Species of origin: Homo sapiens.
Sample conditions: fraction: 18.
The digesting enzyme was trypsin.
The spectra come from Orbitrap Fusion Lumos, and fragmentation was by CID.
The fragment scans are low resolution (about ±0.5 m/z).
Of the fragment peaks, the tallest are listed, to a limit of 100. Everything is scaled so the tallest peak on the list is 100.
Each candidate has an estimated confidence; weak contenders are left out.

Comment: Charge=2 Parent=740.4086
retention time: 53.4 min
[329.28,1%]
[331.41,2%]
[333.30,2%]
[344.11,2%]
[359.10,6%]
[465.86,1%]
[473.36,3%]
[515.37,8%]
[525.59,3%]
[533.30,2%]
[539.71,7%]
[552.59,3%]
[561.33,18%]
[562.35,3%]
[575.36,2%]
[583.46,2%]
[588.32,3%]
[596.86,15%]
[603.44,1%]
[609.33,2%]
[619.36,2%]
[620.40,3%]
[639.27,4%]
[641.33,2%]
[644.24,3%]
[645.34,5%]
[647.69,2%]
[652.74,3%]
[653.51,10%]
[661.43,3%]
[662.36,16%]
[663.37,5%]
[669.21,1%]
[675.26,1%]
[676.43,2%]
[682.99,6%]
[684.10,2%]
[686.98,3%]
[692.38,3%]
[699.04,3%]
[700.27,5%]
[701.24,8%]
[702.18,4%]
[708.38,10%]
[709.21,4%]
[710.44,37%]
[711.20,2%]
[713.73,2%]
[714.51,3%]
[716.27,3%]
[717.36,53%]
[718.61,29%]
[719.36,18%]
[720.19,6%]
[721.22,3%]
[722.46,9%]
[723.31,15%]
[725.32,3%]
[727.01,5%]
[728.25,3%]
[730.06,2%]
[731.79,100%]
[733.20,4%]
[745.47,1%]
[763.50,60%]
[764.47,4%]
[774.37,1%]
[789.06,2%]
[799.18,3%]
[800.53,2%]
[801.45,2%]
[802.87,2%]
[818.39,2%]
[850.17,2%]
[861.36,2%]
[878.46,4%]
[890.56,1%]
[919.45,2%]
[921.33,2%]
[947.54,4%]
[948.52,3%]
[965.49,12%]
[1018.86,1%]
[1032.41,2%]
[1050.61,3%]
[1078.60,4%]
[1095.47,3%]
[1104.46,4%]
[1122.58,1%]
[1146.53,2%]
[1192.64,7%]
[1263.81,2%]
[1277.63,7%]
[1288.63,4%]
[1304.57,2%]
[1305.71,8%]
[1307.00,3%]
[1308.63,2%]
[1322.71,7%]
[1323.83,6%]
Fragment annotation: 662.36 is y5 | 763.50 is y6 | 878.46 is y7 | 561.33 is y9^2 | 717.36 is b4 | 818.39 is b5 | 1078.60 is b7 | 1192.64 is b8 | 596.86 is b8^2 | 1305.71 is b9 | 653.51 is b9^2 | 645.34 is y5-NH3 | 700.27 is b4-NH3 | 1288.63 is b9-NH3 | 1050.61 is a7 | 965.49 is y8 or b6 | 731.79 is prec-H2O^2 | 663.37 is y5 13C | 764.47 is y6 13C
Interpretation: [+229.1629]-ERSDTFINLR
Assignment confidence: 99%
Other contenders: none found
Formula: C61[13C]4H107N18[15N]O20 | Precursor error: -1.2 ppm | Neutral mass: 1478.803 Da